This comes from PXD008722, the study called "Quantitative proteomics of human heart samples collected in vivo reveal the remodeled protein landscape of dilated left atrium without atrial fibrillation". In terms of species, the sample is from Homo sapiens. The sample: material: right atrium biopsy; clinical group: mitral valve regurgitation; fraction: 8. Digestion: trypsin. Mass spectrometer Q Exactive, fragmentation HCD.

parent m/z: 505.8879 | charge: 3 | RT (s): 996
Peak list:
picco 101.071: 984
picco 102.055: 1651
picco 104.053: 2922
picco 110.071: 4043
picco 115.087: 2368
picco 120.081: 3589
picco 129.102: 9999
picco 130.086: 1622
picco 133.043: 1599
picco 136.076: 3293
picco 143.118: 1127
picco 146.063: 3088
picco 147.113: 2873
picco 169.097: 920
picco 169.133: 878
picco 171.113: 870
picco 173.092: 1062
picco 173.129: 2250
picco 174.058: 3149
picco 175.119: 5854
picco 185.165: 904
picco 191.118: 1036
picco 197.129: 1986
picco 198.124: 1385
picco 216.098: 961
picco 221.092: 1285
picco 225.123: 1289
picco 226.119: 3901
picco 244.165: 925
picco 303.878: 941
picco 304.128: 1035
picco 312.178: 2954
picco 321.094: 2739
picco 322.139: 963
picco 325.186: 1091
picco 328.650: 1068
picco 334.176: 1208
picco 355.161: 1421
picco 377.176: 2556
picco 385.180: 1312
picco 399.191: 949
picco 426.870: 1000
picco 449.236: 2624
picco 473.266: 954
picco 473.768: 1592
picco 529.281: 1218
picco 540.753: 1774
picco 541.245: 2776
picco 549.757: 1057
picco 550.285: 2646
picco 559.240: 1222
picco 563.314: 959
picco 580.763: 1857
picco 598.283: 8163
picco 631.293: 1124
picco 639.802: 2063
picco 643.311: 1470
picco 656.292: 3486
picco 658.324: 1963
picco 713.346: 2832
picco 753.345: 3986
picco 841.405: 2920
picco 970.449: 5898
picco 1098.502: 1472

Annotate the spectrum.
y1 +R 175.119
y2 +H 312.178
y3 +H 449.236
y3^2 225.123
y4 +T 550.285
y5 +Y 713.346
y6 +Q 841.405
y7 +E 970.449
y8 +Q 1098.502
y8^2 549.757
y9^2 +P 598.283
y9^3 399.191
b1 +[+42.0106]-M 174.058
b2 +M[+15.9949] 321.094
y8-H2O^2 540.753
y8-NH3^2 541.245
a1 146.063
int. PQ-CO 198.124
int. PQ 226.119
int. PQE 355.161
imm(Q) 101.071
imm(E) 102.055
imm(M) 104.053
imm(H) 110.071
imm(Y) 136.076

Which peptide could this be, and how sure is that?
- [+42.0106]-MM[+15.9949]PQEQYTHHR	good
- [+42.0106]-M[+15.9949]MPQEQYTHHR	speculative
The peaks do not settle the modification site.